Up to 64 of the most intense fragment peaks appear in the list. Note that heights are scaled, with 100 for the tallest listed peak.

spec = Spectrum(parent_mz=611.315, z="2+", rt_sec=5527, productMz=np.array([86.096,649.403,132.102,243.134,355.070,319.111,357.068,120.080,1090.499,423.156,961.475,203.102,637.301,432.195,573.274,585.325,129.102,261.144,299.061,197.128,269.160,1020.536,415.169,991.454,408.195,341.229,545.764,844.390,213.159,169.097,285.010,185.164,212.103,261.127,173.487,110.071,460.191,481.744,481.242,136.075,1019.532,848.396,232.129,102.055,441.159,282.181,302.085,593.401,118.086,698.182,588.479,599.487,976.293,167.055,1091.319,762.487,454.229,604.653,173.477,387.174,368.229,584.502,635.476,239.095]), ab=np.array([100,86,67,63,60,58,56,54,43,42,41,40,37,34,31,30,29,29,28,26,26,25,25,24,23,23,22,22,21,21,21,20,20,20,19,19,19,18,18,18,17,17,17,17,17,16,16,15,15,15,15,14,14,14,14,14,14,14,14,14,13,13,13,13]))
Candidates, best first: {"M[+15.9949]LFTQPNIEL": "99%"}
Formula: C55H88N12O17S; Monoisotopic mass: 1220.6111 Da; Bonds covered: 6 of 9; Protein's organism: Homo sapiens; Observed mass: 1220.615 Da; Stretches of unproven order: M1-L2, T4-Q5, P6-N7
Interpreted peaks: Imm-L/I = 86.096, Imm-E = 102.055, Imm-F = 120.080, y1 = 132.102, b2-CH4SO = 197.128, y2-H2O = 243.134, b2 = 261.127, y2 = 261.144, b3 = 408.195, int. PNIE = 454.229, y5 = 585.325, b5 = 637.301, b7 = 848.396, b8 = 961.475

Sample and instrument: Derived from Homo sapiens. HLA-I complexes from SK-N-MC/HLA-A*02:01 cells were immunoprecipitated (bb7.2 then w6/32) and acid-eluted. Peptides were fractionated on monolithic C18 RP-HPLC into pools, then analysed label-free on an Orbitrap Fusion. The sample: run type: fraction series; strain: SK-N-MC expressing HLA-A*02:01; material: cells; health: Ewing sarcoma; treatment: interferon gamma; dose: 100 IU/mL; time: 24 h; extract: HLA class I peptides (bb7.2 immunoprecipitation); fraction: 1. These are peptides measured without any protease digest. MS/MS on Orbitrap Fusion, fragmentation by HCD.